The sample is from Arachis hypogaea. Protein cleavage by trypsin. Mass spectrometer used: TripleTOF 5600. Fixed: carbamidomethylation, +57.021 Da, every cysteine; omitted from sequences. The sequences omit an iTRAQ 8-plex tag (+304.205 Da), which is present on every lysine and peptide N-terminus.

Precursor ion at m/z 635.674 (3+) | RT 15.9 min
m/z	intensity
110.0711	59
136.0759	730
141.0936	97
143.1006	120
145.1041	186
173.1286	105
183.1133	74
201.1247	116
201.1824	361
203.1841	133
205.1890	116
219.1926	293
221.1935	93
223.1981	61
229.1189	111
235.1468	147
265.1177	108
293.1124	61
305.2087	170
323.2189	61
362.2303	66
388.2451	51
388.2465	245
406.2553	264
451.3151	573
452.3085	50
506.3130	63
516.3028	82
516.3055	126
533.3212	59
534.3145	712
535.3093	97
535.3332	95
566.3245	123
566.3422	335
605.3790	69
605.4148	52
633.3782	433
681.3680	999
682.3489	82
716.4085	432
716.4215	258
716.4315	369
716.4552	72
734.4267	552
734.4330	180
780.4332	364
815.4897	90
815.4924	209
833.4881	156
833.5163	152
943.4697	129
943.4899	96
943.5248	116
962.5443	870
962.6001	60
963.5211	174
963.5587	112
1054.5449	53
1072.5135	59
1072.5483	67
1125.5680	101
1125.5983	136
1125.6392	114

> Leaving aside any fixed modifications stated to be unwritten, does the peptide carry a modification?
Affirmative: deamidation on N9.

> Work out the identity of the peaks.
| m/z | ion |
|---|---|
| 451.3151 | y1 |
| 566.3422 | y2 |
| 681.3680 | y3 |
| 780.4332 | y4 |
| 943.4899 | y5 |
| 1072.5483 | y6 |
| 406.2553 | b1 |
| 534.3145 | b2 |
| 633.3782 | b3 |
| 734.4330 | b4 |
| 833.5163 | b5 |
| 962.5443 | b6 |
| 1125.5983 | b7 |
| 1054.5449 | y6-H2O |
| 516.3055 | b2-H2O |
| 716.4215 | b4-H2O |
| 815.4924 | b5-H2O |
| 506.3130 | a2 |
| 605.3790 | a3 |
| 229.1189 | int(VE) |
| 265.1177 | int(EY-CO) |
| 293.1124 | int(EY) |
| 136.0759 | imm Y |
| 305.2087 | whole tag |

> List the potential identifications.
TQVTVEYVN(+0.98)DK
Posterior probability: 99%